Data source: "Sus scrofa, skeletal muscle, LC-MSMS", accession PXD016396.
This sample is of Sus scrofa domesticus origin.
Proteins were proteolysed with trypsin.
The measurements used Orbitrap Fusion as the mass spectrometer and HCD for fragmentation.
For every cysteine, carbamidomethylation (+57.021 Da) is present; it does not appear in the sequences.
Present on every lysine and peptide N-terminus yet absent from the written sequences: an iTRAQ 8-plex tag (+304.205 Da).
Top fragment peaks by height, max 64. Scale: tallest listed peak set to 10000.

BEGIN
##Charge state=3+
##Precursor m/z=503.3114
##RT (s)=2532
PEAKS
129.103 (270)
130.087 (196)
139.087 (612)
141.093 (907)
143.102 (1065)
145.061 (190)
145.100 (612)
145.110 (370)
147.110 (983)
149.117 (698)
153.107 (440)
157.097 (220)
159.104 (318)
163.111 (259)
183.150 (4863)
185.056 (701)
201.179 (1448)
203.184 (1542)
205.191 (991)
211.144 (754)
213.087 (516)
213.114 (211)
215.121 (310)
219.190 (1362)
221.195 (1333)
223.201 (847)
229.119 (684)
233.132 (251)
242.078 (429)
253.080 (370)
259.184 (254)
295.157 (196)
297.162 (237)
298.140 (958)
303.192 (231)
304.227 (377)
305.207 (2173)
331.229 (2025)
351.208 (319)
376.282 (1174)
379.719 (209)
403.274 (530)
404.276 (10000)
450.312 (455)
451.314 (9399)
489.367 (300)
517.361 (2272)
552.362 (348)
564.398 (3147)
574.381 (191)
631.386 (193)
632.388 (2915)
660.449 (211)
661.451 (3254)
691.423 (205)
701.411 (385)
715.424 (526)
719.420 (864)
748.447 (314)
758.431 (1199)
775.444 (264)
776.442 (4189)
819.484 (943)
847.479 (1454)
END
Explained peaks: 145.06 = internal SG, 183.15 = internal PI-CO, 211.14 = internal PI, 229.12 = internal LD, 331.23 = y_3 2+, 376.28 = a_1, 404.28 = b_1, 451.31 = y_1, 489.37 = a_2, 517.36 = b_2, 564.40 = y_2, 632.39 = b_3, 661.45 = y_3, 691.42 = a_4, 701.41 = b_4-H2O, 719.42 = b_4, 748.45 = a_5, 758.43 = b_5-H2O, 776.44 = b_5, 819.48 = a_6, 847.48 = b_6
Peptide: VLDSGAPIK, near certain
Modifications: only the fixed ones
Elemental formula: C54[13C]14H118N16[15N]2O19
Backbone bonds with an ion: 8 of 8
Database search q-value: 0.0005
Neutral mass: 1506.912 Da